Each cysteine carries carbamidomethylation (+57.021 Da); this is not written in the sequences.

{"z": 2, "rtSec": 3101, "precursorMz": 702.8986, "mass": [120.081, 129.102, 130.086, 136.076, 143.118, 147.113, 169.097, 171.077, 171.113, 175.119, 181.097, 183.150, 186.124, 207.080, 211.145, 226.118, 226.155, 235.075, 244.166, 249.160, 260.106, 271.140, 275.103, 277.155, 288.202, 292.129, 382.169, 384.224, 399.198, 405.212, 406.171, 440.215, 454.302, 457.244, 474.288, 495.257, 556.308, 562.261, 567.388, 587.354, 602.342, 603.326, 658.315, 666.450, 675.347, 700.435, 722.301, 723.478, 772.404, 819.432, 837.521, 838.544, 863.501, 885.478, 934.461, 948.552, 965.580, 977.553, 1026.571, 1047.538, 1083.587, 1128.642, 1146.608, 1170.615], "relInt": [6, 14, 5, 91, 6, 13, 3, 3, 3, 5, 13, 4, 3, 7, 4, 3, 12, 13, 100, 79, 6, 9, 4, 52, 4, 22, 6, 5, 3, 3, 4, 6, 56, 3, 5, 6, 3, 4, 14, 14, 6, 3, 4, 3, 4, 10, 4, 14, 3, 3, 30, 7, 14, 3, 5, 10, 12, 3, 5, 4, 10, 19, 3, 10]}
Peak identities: y2 = 244.17, Imm-Y = 136.08, a2 = 249.16, y4 = 454.30, b2 = 277.16, y8 = 837.52, int(YQ) = 292.13, y10 = 1128.64, y7 = 723.48, y1-H2O = 129.10, y5 = 567.39, y1 = 147.11, y2-H2O = 226.16, y9 = 965.58, y9-NH3 = 948.55, int(NGV) = 271.14, b3 = 440.22, int(NGVI) = 384.22, b8-NH3 = 934.46, y1-NH3 = 130.09, int(IP-CO) = 183.15, int(IP) = 211.15, int(YQN) = 406.17, int(LYQ) = 405.21, int(QNGV) = 399.20, y6 = 666.45, y10-NH3 2+ = 556.31
ID: YLYQNGVIPIPK - very strong, 99%
PTMs: none; Chemical formula: C68H105N15O17; Theoretical neutral mass: 1403.7813 Da; Share of listed intensity explained: 74%; Bonds covered: 9 of 11; Protein: NADP-dependent oxidoreductase domain-containing protein (PSYICH_LOCUS1266, A0A9P0CCY1); Organism: Psylliodes chrysocephalus; Observed mass: 1403.783 Da

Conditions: Biological source: Psylliodes chrysocephalus. Experimental condition: material: whole body, adult females (pool of 4). The protease used was trypsin. Acquisition details: instrument Q Exactive, fragmentation HCD.